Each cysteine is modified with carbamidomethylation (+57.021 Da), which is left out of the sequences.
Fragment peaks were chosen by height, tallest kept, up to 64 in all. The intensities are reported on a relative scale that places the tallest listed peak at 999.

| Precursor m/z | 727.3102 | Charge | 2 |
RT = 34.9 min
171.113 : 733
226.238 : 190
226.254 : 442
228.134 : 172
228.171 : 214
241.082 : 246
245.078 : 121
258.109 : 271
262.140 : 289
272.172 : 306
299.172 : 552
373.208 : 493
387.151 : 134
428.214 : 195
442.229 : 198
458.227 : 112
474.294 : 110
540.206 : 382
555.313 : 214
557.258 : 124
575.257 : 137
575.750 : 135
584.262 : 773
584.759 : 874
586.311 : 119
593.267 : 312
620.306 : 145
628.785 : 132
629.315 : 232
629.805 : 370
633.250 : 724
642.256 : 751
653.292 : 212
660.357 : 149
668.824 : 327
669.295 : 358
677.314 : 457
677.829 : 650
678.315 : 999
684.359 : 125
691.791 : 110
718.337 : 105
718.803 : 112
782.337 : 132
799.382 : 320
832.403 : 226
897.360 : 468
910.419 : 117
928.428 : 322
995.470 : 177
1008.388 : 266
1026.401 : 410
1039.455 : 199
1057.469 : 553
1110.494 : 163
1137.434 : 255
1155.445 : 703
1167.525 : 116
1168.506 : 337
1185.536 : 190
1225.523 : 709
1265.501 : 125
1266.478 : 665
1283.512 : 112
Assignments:
y3 +PEK: 373.208
y4 +S[+79.9663]: 540.206
y5 +L: 653.292
y6 +E: 782.337
y7 +D: 897.360
y8 +E: 1026.401
y9 +E: 1155.445
y10 +Q: 1283.512
y10^2+: 642.256
y11^2+ +V: 691.791
b2 +AV: 171.113
b3 +Q: 299.172
b4 +E: 428.214
b5 +E: 557.258
y4-H3PO4: 442.229
y5-H3PO4: 555.313
y6-H3PO4: 684.359
y7-H3PO4: 799.382
y8-H3PO4: 928.428
y8-H2O: 1008.388
y9-H3PO4: 1057.469
y9-H2O: 1137.434
y10-H3PO4: 1185.536
y10-H2O: 1265.501
y10-NH3: 1266.478
y10-H3PO4^2+: 593.267
y10-H2O^2+: 633.250
precursor-H3PO4^2+: 678.315
int(VQ): 228.134
int(ED): 245.078
int(QE): 258.109
int(QEE): 387.151
Peptide matches:
1) AVQEEDELS[+79.9663]PEK | secure
Elemental formula: C57H93N14O28P; Explained intensity: 56%; Backbone bonds with an ion: 9 of 11
Probably co-isolated: VKDDYGDGELVDK (2+), giving b2 228.171, y2 262.140, b4 458.227, y4 474.294, y6 660.357, y8 832.403, y9 995.470, y10 1110.494, y11 1225.523

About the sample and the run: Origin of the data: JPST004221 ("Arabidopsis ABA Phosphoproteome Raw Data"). This one is from Arabidopsis thaliana. Conditions of this sample: strain: Col-0; genotype: wild type; material: root; treatment: abscisic acid (ABA); dose: 50 µM; time: 0 min; extract: phosphopeptide enrichment (HAMMOC). Proteins were cut into peptides with trypsin. Precursors were fragmented using HCD; instrument: Q Exactive.